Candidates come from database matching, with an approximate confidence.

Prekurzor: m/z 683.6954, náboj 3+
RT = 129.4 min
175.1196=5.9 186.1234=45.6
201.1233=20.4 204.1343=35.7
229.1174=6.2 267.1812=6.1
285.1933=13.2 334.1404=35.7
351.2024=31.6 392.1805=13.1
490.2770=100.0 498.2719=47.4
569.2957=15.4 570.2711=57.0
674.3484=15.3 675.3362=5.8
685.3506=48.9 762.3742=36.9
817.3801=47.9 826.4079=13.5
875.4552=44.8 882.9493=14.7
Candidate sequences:
1. GKVIGNFSSLTKPDDPAFR (strong)
Elemental formula: C92H145N25O28; Precursor mass error: -2.3 ppm; Matched intensity: 37%; Backbone bonds with an ion: 6 of 18; Organism: Pseudomonas putida; Neutral mass: 2048.064 Da; Order taken from the database: G1-K2, G5-K12, P13-D15, P16-F18
Ions assigned:
| m/z | ion |
|---|---|
| 175.1196 | y1 |
| 186.1234 | b2 |
| 267.1812 | b3-H2O |
| 285.1933 | b3 |
| 490.2770 | y4 |
| 817.3801 | y7 |
| 826.4079 | y15^2 |
| 882.9493 | y16^2 |

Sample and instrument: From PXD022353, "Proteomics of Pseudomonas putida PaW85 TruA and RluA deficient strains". organism=Pseudomonas putida KT2440. Sample conditions: strain: PaW85 (KT2440 isogenic); material: whole cells; genotype: truA deletion; medium: M9 glucose + casamino acids; time: mid-log phase. Enzyme: trypsin. Measurements were performed with LTQ Orbitrap XL as the instrument.